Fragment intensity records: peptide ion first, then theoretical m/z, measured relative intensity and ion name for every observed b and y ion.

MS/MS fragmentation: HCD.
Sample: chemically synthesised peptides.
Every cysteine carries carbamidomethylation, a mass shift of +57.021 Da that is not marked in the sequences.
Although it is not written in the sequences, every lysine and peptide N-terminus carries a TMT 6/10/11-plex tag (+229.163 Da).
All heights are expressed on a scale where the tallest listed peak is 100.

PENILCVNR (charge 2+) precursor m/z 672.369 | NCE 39
175.119 → 94 (y1)
289.162 → 16 (y2)
327.223 → 2 (b1)
388.230 → 17 (y3)
456.266 → 42 (b2)
548.261 → 16 (y4)
570.308 → 100 (b3)
661.345 → 23 (y5)
683.393 → 93 (b4)
774.429 → 12 (y6)
796.477 → 55 (b5)
888.472 → 30 (y7)
956.507 → 27 (b6)
1017.515 → 10 (y8)
1055.576 → 6 (b7)

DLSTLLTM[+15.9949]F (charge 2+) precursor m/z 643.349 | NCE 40
166.086 → 3 (y1)
313.122 → 23 (y2)
345.197 → 17 (b1)
414.169 → 5 (y3)
458.281 → 16 (b2)
545.313 → 26 (b3)
646.361 → 100 (b4)
759.445 → 93 (b5)
872.529 → 26 (b6)
973.577 → 3 (b7)

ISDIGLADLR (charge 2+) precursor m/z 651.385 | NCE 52
175.119 → 81 (y1)
288.203 → 100 (y2)
343.254 → 14 (b1)
403.230 → 1 (y3)
430.286 → 8 (b2)
545.313 → 64 (b3)
644.373 → 1 (y6)
658.397 → 7 (b4)
715.419 → 21 (b5)
757.457 → 5 (y7)
828.503 → 2 (b6)

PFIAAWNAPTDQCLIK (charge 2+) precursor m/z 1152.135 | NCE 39
327.223 → 3 (b1)
376.276 → 95 (y1)
474.291 → 100 (b2)
489.360 → 35 (y2)
587.375 → 83 (b3)
602.444 → 20 (y3)
658.413 → 91 (b4)
729.450 → 74 (b5)
762.474 → 15 (y4)
890.533 → 25 (y5)
915.529 → 19 (b6)
1005.560 → 5 (y6)
1029.572 → 30 (b7)
1100.609 → 23 (b8)
1106.608 → 2 (y7)
1203.661 → 28 (y8)
1274.698 → 10 (y9)
1388.740 → 7 (y10)
1413.736 → 3 (b11)
1574.820 → 3 (y11)
1645.857 → 2 (y12)
1716.894 → 1 (y13)

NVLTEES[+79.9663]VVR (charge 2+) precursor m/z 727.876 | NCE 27
175.119 → 100 (y1)
274.187 → 33 (y2)
344.213 → 34 (b1)
373.256 → 67 (y3)
443.282 → 53 (b2)
540.254 → 14 (y4)
556.366 → 34 (b3)
786.456 → 50 (b5)
915.498 → 24 (b6)
1012.471 → 15 (y8)

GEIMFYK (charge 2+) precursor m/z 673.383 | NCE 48
287.192 → 30 (b1)
376.276 → 11 (y1)
416.234 → 100 (b2)
529.318 → 30 (b3)
539.339 → 5 (y2)
660.359 → 10 (b4)
686.407 → 2 (y3)

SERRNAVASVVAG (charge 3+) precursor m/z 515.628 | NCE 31
147.076 → 32 (y2)
246.145 → 4 (y3)
436.749 → 1 (b5^2)
446.245 → 2 (b2)
550.320 → 1 (y11^2)
557.320 → 1 (b8^2)
600.836 → 25 (b9^2)
602.351 → 1 (y7)
650.370 → 100 (b10^2)
699.904 → 68 (b11^2)
735.423 → 2 (b12^2)

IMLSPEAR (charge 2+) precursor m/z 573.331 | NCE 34
175.119 → 38 (y1)
246.156 → 100 (y2)
343.254 → 27 (b1)
472.251 → 4 (y4)
474.295 → 26 (b2)
559.283 → 3 (y5)
587.379 → 27 (b3)
672.367 → 14 (y6)
674.411 → 48 (b4)
803.408 → 31 (y7)
900.506 → 68 (b6)
971.543 → 15 (b7)

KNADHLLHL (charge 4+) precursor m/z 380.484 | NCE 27
132.102 → 14 (y1)
269.161 → 17 (y2)
294.218 → 2 (b1^2)
316.698 → 8 (y5^2)
342.203 → 19 (b5^3)
351.239 → 8 (b2^2)
374.211 → 2 (y6^2)
379.898 → 12 (b6^3)
382.245 → 10 (y3)
386.758 → 7 (b3^2)
417.592 → 6 (b7^3)
444.271 → 100 (b4^2)
463.279 → 10 (b8^3)
495.329 → 9 (y4)
512.801 → 59 (b5^2)
569.343 → 39 (b6^2)
625.885 → 34 (b7^2)
632.388 → 2 (y5)
887.535 → 2 (b4)

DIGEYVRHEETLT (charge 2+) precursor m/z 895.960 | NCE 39
233.150 → 2 (y2)
345.197 → 100 (b1)
458.281 → 15 (b2)
515.303 → 12 (b3)
531.793 → 11 (b7^2)
592.282 → 4 (y5)
600.322 → 4 (b8^2)
644.345 → 41 (b4)
664.843 → 8 (b9^2)
729.365 → 15 (b10^2)
779.889 → 4 (b11^2)
807.409 → 30 (b5)
836.431 → 4 (b12^2)
885.442 → 2 (y7)
906.477 → 12 (b6)
984.511 → 3 (y8)
1062.578 → 2 (b7)
1147.574 → 3 (y9)
1276.617 → 1 (y10)
1333.638 → 4 (y11)
1446.722 → 9 (y12)